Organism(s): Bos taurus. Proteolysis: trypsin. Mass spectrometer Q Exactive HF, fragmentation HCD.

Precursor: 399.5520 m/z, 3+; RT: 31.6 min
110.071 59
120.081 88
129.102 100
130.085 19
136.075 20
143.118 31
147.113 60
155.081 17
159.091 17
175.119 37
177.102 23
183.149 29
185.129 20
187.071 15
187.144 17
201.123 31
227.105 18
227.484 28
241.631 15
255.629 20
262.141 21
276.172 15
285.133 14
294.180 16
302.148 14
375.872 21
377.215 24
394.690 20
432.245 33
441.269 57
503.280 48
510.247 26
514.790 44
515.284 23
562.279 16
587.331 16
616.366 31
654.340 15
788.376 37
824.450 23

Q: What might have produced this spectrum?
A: APGFAHLAGLDK (confidence 0.99)

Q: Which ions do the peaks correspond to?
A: 110.071 [imm H], 120.081 [imm F], 129.102 [y(1)-H2O], 130.085 [y(1)-NH3], 147.113 [y(1)], 262.141 [y(2)], 302.148 [internal PGF], 375.872 [y(11)^3], 377.215 [y(7)^2], 432.245 [y(4)], 503.280 [y(5)], 510.247 [internal PGFAH], 616.366 [y(6)], 824.450 [y(8)]